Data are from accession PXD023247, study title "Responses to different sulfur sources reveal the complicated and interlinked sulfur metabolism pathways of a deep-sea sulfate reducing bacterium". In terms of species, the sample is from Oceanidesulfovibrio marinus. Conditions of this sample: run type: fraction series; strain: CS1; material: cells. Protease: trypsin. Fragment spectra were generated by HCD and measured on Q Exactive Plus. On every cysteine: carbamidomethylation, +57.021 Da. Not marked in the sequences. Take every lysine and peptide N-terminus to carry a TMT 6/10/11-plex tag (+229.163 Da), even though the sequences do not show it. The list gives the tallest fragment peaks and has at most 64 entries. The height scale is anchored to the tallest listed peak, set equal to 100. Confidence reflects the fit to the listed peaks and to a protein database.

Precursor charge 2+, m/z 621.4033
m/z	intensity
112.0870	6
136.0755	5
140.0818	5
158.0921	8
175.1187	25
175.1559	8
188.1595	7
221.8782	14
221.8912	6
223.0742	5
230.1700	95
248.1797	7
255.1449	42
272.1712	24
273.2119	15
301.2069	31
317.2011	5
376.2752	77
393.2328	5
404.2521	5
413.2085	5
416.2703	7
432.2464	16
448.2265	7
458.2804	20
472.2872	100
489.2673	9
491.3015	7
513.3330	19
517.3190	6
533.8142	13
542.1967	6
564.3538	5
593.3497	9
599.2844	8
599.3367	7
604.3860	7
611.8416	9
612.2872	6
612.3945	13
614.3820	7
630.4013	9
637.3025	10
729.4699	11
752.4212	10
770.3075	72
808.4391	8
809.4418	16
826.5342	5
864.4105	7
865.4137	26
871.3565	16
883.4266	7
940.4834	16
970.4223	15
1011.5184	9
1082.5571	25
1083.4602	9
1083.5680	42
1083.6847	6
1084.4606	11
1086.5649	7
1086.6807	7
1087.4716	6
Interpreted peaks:
ion	m/z
y1 +K	376.2752
y2 +H	513.3330
y5 +TLV	826.5342
b1 +S	317.2011
b2 +V	416.2703
b3 +T	517.3190
b4 +L	630.4013
b5 +V	729.4699
tag ion	230.1700
Proposed sequence: SVTLVHK
Assignment confidence: 0.90
Precursor mass error: +0.9 ppm | Matched intensity: 23% | Bond coverage: 6 of 6 | Observed mass: 1240.792 Da | Order not shown by the fragments: none